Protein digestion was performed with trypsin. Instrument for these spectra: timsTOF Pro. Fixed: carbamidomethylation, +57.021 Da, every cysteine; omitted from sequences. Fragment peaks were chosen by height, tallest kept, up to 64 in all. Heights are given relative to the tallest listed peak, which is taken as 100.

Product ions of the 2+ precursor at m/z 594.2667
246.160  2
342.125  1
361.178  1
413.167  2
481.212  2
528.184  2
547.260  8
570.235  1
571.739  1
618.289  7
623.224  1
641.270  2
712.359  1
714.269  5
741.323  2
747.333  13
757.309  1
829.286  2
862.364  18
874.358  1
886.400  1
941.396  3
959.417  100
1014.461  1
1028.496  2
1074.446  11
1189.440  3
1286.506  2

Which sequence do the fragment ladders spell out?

Converting the precursor at m/z 594.2667 (2+) to neutral mass gives 1186.519 Da.

Start at 19.018 (water plus a proton) and follow the y series from the C-terminus:
y2 246.160: +227.142 = perhaps A + R, or L/I + N, or Q + V (order unknown)
y3 361.178: +115.018 = D
y4 547.260: +186.082 = W
y5 618.289: +71.029 = A
y6 747.333: +129.044 = E
y7 862.364: +115.031 = D
y8 959.417: +97.053 = P
y9 1074.446: +115.029 = D
From the last y ion up to MH+: 113.08 = L/I

b-ion series, N-terminus onward, starting at 1.007 (a proton):
b? 570.235: +569.228 = a stretch that the mass alone does not identify
b? 641.270: +71.035 = A

These steps get as far as LDPDEAWD(227.142 Da), leaving the gaps open. L is written for L/I.

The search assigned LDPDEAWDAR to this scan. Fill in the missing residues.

Gap 227.142 -> AR (227.138)
Total: 1186.525 Da calculated, 1186.519 Da from the precursor.

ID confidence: 99%
What each peak is: 959.42: y8 | 862.36: y7 | 747.33: y6 | 1074.45: y9 | 547.26: y4 | 618.29: y5 | 714.27: internal PDEAWD | 941.40: y8-H2O | 641.27: b6 | 246.16: y2 | 361.18: y3 | 342.13: internal PDE | 570.24: b5